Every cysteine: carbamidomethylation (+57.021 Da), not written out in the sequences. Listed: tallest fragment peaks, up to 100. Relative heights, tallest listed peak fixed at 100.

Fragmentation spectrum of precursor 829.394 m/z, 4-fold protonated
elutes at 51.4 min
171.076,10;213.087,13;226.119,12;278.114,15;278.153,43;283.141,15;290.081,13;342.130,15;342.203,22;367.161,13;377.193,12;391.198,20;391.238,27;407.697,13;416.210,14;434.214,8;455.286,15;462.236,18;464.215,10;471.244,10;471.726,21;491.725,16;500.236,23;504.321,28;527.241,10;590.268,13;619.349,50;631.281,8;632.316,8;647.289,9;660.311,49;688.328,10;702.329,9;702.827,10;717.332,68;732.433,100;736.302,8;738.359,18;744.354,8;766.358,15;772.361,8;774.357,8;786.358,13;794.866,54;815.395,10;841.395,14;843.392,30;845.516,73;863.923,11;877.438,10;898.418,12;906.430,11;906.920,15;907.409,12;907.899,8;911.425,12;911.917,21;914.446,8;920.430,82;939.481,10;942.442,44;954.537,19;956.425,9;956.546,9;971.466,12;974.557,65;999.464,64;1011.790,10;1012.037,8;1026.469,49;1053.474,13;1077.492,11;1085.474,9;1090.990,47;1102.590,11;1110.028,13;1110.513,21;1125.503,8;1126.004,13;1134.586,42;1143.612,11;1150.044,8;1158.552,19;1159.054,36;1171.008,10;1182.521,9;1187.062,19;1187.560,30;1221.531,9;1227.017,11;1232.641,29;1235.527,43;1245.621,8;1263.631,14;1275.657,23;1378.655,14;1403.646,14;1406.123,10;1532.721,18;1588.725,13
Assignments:
278.153: y(2)+
391.238: y(3)+
504.321: y(4)+
619.349: y(5)+
732.433: y(6)+
845.516: y(7)+
974.557: y(8)+
1134.586: y(9)+
1263.631: y(10)+
632.316: y(10)++
1378.655: y(11)+
738.359: y(12)++
1532.721: y(13)+
815.395: y(14)++
863.923: y(15)++
1110.028: y(20)++
1158.552: y(21)++
1187.062: y(22)++
377.193: b(3)+
434.214: b(4)+
660.311: b(6)+
717.332: b(7)+
407.697: b(8)++
942.442: b(9)+
471.726: b(9)++
999.464: b(10)+
500.236: b(10)++
1403.646: b(14)+
702.329: b(14)++
766.358: b(15)++
1588.725: b(16)+
794.866: b(16)++
843.392: b(17)++
920.430: b(19)++
1026.469: b(21)++
1090.990: b(22)++
1171.008: b(23)++
1235.527: b(24)++
1406.123: b(27)++
956.546: y(8)-H2O+
1245.621: y(10)-H2O+
1150.044: y(21)-NH3++
491.725: b(10)-NH3++
786.358: b(16)-NH3++
911.425: b(19)-H2O++
911.917: b(19)-NH3++
1227.017: b(24)-NH3++
914.446: a(9)+
971.466: a(10)+
171.076: internal P(+15.99)G
213.087: internal PD
226.119: internal PQ
283.141: internal GPQ
290.081: internal EC
342.130: internal PDE
342.203: internal ILD
367.161: internal PGPD
455.286: internal ILDI
464.215: internal PPGPD
471.244: internal EILD
590.268: internal PP(+15.99)GHQG
702.827: b(14)++ isotope
1159.054: y(21)++ isotope
1187.560: y(22)++ isotope
First choice: GYRGPEGPQGPP(+15.99)GHQGPPGPDECEILDIIMK
Reliability: likely, 70%

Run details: The material is from Homo sapiens. Digest: trypsin. Run on Orbitrap Fusion Lumos, fragmented with HCD.